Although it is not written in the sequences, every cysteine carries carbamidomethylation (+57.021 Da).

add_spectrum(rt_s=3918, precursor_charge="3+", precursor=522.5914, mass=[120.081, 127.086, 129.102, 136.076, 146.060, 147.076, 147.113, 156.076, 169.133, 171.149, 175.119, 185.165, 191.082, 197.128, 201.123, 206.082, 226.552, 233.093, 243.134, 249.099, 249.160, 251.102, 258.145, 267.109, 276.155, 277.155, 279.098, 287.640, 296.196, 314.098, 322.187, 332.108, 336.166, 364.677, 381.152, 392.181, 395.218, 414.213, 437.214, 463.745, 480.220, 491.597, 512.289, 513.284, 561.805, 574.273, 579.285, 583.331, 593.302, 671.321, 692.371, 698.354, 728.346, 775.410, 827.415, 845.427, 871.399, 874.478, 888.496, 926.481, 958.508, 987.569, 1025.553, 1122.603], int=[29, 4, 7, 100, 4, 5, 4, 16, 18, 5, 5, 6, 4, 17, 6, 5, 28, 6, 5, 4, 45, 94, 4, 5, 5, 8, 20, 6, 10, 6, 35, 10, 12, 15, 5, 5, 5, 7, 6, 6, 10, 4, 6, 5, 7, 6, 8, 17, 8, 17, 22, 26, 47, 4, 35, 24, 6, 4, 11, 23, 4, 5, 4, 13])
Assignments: 120.08 F immonium | 136.08 Y immonium | 156.08 y(1) | 249.16 a(2) | 277.16 b(2) | 314.10 int(ESD-H2O) | 332.11 int(ESD) | 414.21 y(7)-H2O²⁺ | 512.29 y(4) | 583.33 y(5) | 698.35 y(6) | 827.42 y(7)-H2O | 845.43 y(7) | 958.51 y(8)
Match: YIESDLFDATRVH, very high
Theoretical neutral mass: 1564.7522 Da
Share of listed intensity explained: 37%
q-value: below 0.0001
Organism: Fervidobacterium pennivorans
Specificity: one end was not made by the enzyme
Stretches of unproven order: Y1-I2, E3-D5, T10-V12

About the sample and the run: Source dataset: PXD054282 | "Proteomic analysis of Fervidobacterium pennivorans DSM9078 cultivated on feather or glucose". The sample under study is from Fervidobacterium pennivorans DSM 9078. The digesting enzyme was trypsin. Measurements were performed with Orbitrap Exploris 480 as the instrument.